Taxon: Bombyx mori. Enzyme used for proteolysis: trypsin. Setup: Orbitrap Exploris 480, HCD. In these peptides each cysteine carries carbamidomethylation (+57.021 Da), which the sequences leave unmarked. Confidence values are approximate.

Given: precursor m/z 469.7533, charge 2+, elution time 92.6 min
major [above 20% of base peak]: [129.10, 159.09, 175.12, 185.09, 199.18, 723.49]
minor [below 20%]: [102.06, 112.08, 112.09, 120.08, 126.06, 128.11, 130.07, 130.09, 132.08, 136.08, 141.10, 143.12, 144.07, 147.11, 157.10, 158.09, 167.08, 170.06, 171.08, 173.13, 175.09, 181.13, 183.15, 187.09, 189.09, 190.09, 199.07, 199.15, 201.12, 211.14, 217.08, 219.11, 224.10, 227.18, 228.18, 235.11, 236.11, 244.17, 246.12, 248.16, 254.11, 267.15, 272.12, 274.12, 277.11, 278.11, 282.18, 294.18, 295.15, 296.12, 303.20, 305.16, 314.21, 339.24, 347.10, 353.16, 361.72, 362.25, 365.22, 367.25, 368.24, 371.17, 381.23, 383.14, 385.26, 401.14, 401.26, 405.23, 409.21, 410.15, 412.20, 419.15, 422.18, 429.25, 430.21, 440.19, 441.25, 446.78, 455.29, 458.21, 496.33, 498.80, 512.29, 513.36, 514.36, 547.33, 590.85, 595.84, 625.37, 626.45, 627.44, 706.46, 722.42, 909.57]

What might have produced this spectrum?
ESPLAFFK 0.99

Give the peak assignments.
mz,ion
147.11,y1
294.18,y2
441.25,y3
512.29,y4
625.37,y5
722.42,y6
361.72,y6²⁺
405.23,y7²⁺
217.08,b2
129.10,y1-H2O
130.09,y1-NH3
199.07,b2-H2O
296.12,b3-H2O
409.21,b4-H2O
102.06,a1
189.09,a2
120.08,imm(F)